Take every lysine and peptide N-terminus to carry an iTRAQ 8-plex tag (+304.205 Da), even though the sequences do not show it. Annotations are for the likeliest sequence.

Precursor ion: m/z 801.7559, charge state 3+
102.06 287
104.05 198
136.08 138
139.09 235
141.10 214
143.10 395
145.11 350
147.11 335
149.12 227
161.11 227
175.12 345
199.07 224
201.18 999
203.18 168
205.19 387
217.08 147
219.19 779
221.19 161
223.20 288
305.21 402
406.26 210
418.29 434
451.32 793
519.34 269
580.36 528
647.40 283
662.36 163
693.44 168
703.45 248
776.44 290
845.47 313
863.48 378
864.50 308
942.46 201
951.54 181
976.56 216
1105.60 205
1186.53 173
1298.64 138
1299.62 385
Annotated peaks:
- 102.06: immonium E
- 104.05: immonium M
- 305.21: cleaved tag
- 406.26: b1
- 451.32: y1
- 519.34: b2
- 580.36: y2
- 647.40: b3
- 693.44: y3
- 776.44: b4
- 845.47: b5-H2O
- 863.48: b5
- 864.50: y5
- 951.54: y6
- 976.56: b6
- 1105.60: b7
- 1298.64: y9
Best candidate: TLQESIESEMSGNLEK (confidence 99%)
Molecular formula: C87[13C]14H171N25[15N]2O37S | Explained intensity: 42% | Bond coverage: 12 of 15 | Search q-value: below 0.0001 | Protein match: Annexin (A0A3Q1F7L2) | Taxon: Acanthochromis polyacanthus | Measured neutral mass: 2402.246 Da | Order not fixed by the main ion series: S8-M10, G12-N13

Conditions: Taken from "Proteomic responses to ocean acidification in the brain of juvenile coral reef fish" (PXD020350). The sample material stems from Acanthochromis polyacanthus. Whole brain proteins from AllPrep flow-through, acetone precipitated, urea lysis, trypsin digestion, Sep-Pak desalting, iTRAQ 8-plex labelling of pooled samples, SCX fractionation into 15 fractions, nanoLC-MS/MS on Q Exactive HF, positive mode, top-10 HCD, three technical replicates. Conditions of this sample: material: whole brain; time: juvenile, 5 weeks old; extract: protein, tryptic peptides, SCX fractionated; mixed channels: control and elevated CO2 (short-term, long-term, inter-generational) for sensitive and tolerant parental phenotypes. The peptides come from proteins digested with trypsin. The peptides were measured on Q Exactive HF.